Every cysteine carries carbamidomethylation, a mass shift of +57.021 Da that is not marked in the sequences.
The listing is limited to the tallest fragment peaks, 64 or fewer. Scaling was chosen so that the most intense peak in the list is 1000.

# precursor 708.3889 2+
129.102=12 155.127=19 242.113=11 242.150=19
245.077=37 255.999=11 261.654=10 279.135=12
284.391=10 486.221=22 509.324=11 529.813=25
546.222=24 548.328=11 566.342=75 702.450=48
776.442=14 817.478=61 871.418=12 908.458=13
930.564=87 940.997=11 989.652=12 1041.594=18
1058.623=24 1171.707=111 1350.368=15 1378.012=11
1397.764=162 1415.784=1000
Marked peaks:
y1	155.13
b2	245.08
b4	486.22
y10(2+)	529.81
y6-18	548.33
y6	566.34
y7	702.45
y8	817.48
y9	930.56
y10-17	1041.59
y10	1058.62
y11	1171.71
p	1415.78
Suggested sequence: EDLQLDK(+8)PASGVK(+8) (99%)
Mods: a heavy SILAC label on K7 and a heavy SILAC label on K13
Formula: C48[13C]12H102N12[15N]4O22
Matched intensity: 81%
Bond coverage: 7 of 12
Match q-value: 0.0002
Protein match: General transcription factor II-I (GTF2I, P78347)
Protein's organism: Homo sapiens
Measured neutral mass: 1414.763 Da

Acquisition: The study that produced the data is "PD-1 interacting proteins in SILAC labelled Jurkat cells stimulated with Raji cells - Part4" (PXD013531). Sample source (organism): Homo sapiens. Sample details: strain: Jurkat T cells with heavy-labelled Raji B cells; material: PD-1-OST affinity-purified complexes from cell lysate; extract: Strep-Tactin affinity purification. The proteins had been digested by trypsin. Tandem mass spectra were obtained on Orbitrap Fusion Lumos. Peaks come from MaxQuant's processed lists, in which most multiply charged fragments are given as 1+.